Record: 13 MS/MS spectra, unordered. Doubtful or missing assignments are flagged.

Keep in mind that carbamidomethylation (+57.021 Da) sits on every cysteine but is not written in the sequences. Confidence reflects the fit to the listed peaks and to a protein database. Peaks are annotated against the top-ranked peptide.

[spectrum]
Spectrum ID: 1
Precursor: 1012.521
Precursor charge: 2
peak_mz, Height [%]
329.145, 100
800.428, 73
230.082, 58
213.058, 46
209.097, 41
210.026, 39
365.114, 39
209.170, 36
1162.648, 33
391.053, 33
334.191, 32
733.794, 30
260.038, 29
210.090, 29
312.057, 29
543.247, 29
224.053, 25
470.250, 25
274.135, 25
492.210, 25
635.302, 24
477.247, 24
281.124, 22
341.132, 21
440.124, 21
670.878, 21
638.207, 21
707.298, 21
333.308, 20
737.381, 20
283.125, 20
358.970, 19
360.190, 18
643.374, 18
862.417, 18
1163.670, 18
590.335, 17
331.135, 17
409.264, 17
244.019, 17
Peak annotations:
- 737.38: y7
- 1162.65: y11
- 230.08: b2 +ND
- 329.15: b3 +V
- 492.21: b4 +Y
Peptide call: NDVYDVGVLAQITSAFPSK - probable, 90%
Chemical formula: C91H142N22O30; Calculated mass: 2023.0262 Da; Intensity explained: 20%; Cleavages seen: 5 of 18; From protein: Lon protease homolog, mitochondrial (PIM1, P36775); Species: Saccharomyces cerevisiae; Precursor neutral mass: 2023.027 Da

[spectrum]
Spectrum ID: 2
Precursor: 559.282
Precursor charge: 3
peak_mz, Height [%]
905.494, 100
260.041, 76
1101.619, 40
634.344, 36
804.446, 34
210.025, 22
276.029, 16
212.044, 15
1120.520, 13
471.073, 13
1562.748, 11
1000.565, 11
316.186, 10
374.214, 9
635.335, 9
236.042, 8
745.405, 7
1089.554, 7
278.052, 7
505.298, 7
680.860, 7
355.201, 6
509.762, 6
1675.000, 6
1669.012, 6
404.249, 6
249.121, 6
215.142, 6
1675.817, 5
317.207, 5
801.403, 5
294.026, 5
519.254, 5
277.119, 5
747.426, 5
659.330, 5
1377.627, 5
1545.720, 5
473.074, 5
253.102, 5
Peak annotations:
- 519.25: y5
- 509.76: y9(2+)
- 1089.55: y10 +A
- 659.33: y12(2+) +DL
- 1562.75: y14 +NM
- 1545.72: y14-NH3
Peptide call: INMDLAKEEINGNSK - probable, 90%
Chemical formula: C69H118N20O26S; Calculated mass: 1674.8247 Da; Intensity explained: 7%; Cleavages seen: 5 of 14; From protein: Arginine--tRNA ligase, mitochondrial (MSR1, P38714); Species: Saccharomyces cerevisiae; Precursor neutral mass: 1674.824 Da

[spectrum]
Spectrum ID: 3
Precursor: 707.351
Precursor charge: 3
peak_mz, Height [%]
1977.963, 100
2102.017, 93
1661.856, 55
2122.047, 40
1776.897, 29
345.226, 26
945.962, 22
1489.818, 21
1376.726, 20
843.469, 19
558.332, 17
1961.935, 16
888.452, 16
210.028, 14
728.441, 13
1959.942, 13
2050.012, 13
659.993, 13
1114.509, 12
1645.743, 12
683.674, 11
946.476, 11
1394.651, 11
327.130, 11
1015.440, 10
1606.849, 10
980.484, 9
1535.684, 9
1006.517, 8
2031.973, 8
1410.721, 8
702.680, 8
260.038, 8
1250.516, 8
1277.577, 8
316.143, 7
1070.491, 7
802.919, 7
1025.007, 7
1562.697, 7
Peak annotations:
- 345.23: y3 +LGR
- 558.33: y5 +NV
- 728.44: y7 +GL
- 843.47: y8 +D
- 1006.52: y9 +Y
- 1376.73: y12 +DRV
- 1489.82: y13 +I
- 802.92: y14(2+) +D
- 1661.86: y15 +G
- 888.45: y16(2+) +N
- 945.96: y17(2+) +D
- 1977.96: y18 +S
- 659.99: y18(3+)
- 1025.01: y19(2+) +A
- 683.67: y19(3+)
- 1015.44: b10
- 1114.51: b11 +V
- 1277.58: b12 +Y
- 1562.70: b15 +DGL
- 1959.94: y18-H2O
- 980.48: y18-H2O(2+)
- 2031.97: y19-NH3
- 327.13: b4-H2O
Peptide call: AASDNGDIDRVYDGLNVLGR - secure, 99%
Chemical formula: C88H142N28O33; Calculated mass: 2119.0294 Da; Intensity explained: 59%; Cleavages seen: 14 of 19; From protein: DNA-directed RNA polymerase, mitochondrial (RPO41, P13433); Species: Saccharomyces cerevisiae; Precursor neutral mass: 2119.031 Da

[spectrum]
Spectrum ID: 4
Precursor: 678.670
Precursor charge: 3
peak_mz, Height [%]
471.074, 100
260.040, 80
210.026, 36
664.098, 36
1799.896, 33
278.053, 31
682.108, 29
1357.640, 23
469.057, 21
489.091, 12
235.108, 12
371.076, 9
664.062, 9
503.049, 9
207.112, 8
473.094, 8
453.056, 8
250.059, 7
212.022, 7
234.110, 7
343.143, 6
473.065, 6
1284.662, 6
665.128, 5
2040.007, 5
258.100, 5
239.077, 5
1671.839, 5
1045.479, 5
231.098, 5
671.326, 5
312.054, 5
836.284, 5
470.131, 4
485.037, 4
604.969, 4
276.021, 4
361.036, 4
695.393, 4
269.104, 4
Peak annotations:
- 1284.66: y10
- 1671.84: y14
- 1799.90: y16 +AG
- 235.11: b2 +SF
- 207.11: a2
Peptide call: SFAGSVSNERDLYSFLNK - uncertain, 60%
Precursor neutral mass: 2032.988 Da

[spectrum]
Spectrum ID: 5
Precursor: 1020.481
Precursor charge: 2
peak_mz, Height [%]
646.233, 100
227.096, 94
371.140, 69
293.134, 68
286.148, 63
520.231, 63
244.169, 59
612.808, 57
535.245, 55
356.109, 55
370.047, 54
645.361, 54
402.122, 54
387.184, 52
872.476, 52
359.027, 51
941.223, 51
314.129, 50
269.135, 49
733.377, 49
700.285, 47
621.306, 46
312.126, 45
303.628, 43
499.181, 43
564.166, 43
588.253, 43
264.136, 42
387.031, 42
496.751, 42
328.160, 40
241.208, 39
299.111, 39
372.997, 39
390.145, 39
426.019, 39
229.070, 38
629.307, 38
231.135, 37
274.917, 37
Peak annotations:
- 872.48: y8
- 646.23: b6
Peptide call: NSEAEDVFEFLDSLPEAK - uncertain, 60%
Precursor neutral mass: 2038.947 Da

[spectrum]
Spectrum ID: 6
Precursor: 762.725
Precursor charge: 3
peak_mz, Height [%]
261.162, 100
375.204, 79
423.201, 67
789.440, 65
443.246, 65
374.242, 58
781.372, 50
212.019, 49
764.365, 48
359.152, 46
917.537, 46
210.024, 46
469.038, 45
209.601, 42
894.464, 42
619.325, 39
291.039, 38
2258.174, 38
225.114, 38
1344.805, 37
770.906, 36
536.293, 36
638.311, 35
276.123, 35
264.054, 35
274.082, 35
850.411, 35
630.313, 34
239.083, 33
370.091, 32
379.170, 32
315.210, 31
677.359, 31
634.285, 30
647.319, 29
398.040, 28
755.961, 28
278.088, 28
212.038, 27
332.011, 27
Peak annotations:
- 374.24: y3 +LNK
- 789.44: y7
- 647.32: y11(2+)
- 423.20: b3 +FQF
- 536.29: b4 +L
- 781.37: b6 +NM
- 894.46: b7 +I
- 638.31: y11-H2O(2+)
- 375.20: internal FLN
Peptide call: FQFLNMIVDNFQSQSLLNK - probable, 90%
Chemical formula: C104H160N26O30S; Calculated mass: 2285.1514 Da; Intensity explained: 28%; Cleavages seen: 7 of 18; From protein: Ribonuclease P protein component, mitochondrial (RPM2, Q02773); Species: Saccharomyces cerevisiae; Precursor neutral mass: 2285.153 Da

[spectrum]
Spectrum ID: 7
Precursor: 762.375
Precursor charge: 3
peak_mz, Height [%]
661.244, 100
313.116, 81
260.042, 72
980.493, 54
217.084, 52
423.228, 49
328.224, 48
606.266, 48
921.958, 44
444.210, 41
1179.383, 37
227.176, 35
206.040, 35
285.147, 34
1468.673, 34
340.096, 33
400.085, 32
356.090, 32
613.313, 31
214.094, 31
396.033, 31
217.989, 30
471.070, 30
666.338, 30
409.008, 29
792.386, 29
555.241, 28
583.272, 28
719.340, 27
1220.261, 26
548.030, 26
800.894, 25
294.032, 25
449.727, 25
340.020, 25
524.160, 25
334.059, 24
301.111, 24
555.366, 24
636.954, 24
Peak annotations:
- 423.23: y3 +FEK
- 980.49: y8
- 217.08: b2 +DT
- 444.21: b4 +NI
- 313.12: b3-H2O
- 555.24: b5-H2O
Peptide call: DTNIELSKDTSTSDLLEFEK - uncertain, 60%
Precursor neutral mass: 2284.103 Da

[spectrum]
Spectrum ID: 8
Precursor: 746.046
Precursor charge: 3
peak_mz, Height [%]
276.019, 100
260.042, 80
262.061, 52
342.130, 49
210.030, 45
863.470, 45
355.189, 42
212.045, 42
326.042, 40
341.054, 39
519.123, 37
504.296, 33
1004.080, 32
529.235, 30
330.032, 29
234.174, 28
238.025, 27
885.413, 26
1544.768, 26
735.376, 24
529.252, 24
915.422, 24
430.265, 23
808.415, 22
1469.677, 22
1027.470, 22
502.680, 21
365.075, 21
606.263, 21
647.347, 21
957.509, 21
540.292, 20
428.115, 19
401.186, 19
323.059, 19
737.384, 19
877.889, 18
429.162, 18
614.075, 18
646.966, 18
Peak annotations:
- 808.42: y7
- 342.13: b3 +DPE
- 429.16: b4 +S
Peptide call: DPESYLRNPSGVLFTEVNAK - uncertain, 60%
Precursor neutral mass: 2235.116 Da

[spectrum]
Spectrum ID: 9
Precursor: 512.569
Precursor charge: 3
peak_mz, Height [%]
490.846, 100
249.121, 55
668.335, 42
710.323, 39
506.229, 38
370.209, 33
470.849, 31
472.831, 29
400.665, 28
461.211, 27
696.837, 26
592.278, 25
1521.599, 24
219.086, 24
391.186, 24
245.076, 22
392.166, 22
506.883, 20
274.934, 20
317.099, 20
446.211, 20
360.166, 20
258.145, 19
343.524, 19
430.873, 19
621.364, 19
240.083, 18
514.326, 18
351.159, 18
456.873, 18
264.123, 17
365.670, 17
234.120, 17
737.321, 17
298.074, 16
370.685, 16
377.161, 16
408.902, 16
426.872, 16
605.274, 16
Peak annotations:
- 391.19: y3 +DEK
- 605.27: y5 +DV
- 258.15: b2 +KE
- 249.12: b4-H2O(2+)
- 668.34: b6-NH3
- 506.88: p-NH3(3+)
Peptide call: KEEQGIDMDVDEK - probable, 90%
Chemical formula: C62H102N16O27S; Calculated mass: 1534.6821 Da; Intensity explained: 18%; Cleavages seen: 3 of 12; From protein: UPF0642 protein YBL028C (YBL028C, P38202); Species: Saccharomyces cerevisiae; Precursor neutral mass: 1534.685 Da

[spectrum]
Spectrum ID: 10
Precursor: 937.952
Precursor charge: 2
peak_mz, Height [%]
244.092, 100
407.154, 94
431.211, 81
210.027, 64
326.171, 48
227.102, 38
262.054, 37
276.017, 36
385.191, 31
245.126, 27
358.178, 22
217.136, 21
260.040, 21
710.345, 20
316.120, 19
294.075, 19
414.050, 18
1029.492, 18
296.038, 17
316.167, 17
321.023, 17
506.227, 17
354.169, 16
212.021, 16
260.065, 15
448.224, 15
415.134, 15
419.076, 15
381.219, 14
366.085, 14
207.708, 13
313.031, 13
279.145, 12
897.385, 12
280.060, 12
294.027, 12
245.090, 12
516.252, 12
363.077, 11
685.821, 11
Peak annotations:
- 448.22: y4
- 710.35: y6 +VY
- 1029.49: y9 +GYV
- 316.17: b3 +IMA
- 385.19: b4-H2O
- 217.14: a2
Peptide call: IMASVSQEGYVVYGSER - probable, 90%
Chemical formula: C81H127N21O28S; Calculated mass: 1873.8880 Da; Intensity explained: 12%; Cleavages seen: 4 of 16; From protein: Peroxisomal acyl-coenzyme A thioester hydrolase 1 (TES1, P41903); Species: Saccharomyces cerevisiae; Precursor neutral mass: 1873.889 Da

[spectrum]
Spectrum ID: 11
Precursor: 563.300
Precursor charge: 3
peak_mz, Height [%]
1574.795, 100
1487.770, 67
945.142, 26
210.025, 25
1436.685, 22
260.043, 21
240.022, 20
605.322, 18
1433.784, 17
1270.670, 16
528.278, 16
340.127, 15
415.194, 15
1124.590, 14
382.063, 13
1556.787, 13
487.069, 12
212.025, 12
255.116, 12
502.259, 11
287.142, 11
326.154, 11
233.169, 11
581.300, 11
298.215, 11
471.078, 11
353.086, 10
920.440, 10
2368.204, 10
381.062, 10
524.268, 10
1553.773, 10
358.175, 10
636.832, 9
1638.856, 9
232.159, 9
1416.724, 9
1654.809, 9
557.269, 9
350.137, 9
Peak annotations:
- 524.27: y9(2+)
- 1416.72: y12 +QQL
- 1487.77: y13 +A
- 1574.80: y14 +S
- 528.28: b5
- 1270.67: y11-H2O
- 1556.79: y14-H2O
- 415.19: internal SAQQ
Peptide call: ISAQQLKEADNAIMR - probable, 90%
Chemical formula: C70H122N22O24S; Calculated mass: 1686.8723 Da; Intensity explained: 37%; Cleavages seen: 5 of 14; From protein: Large ribosomal subunit protein uL16m (MRPL16, P38064); Species: Saccharomyces cerevisiae; Precursor neutral mass: 1686.878 Da

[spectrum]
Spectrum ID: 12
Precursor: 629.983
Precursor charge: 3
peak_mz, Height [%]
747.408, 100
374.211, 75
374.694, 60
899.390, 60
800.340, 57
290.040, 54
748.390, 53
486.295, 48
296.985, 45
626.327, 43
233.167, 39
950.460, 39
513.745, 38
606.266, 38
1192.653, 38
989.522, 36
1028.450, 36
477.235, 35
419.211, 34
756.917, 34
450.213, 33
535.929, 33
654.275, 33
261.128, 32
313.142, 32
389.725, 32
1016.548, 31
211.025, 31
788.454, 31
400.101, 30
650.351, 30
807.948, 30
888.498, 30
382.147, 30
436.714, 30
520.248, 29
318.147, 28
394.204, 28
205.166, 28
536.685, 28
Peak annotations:
- 650.35: y6
- 747.41: y7 +P
- 374.21: y7(2+)
- 989.52: y9 +EI
- 800.34: b6
- 899.39: b7 +V
- 450.21: b7(2+)
- 1028.45: b8 +E
Peptide call: M(ox)RSDFFVEIPFGGIEK - probable, 90%
Chemical formula: C87H130N20O25S; Calculated mass: 1886.9237 Da; Intensity explained: 27%; Cleavages seen: 5 of 15; From protein: rRNA methyltransferase 1, mitochondrial (MRM1, P25270); Species: Saccharomyces cerevisiae; Precursor neutral mass: 1886.927 Da

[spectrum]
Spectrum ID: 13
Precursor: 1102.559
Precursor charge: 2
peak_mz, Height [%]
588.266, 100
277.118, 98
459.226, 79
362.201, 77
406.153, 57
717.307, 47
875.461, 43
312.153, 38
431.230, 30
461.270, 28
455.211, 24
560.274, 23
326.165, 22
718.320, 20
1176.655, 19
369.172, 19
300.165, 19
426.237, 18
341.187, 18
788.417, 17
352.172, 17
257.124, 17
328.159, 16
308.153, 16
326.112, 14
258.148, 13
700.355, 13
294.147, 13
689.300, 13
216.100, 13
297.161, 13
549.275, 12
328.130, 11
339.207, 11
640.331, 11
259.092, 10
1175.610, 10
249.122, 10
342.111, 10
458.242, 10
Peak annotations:
- 362.20: y3 +SQK
- 461.27: y4 +V
- 788.42: y7 +AQQ
- 875.46: y8 +S
- 312.15: b3 +(pyro)-QSI
- 459.23: b4 +F
- 588.27: b5 +E
- 717.31: b6 +E
- 258.15: y2-NH3
- 700.36: y6-NH3
- 294.15: b3-H2O
- 431.23: a4
- 249.12: internal FE-CO
- 257.12: internal QQ
- 259.09: internal EE
- 277.12: internal FE
- 328.16: internal AQQ
Peptide call: (pyro)-QSIFEEITVEGLSAQQVSQK - probable, 90%
Chemical formula: C96H154N24O35; Calculated mass: 2203.1008 Da; Intensity explained: 62%; Cleavages seen: 8 of 19; From protein: Small ribosomal subunit protein mS45 (MRPS35, P53292); Species: Saccharomyces cerevisiae; Precursor neutral mass: 2203.103 Da

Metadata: Sample origin: Saccharomyces cerevisiae. Digestion protease: trypsin. Instrument: impact II. Fragment peaks have been charge-reduced to 1+ wherever their charge could be determined.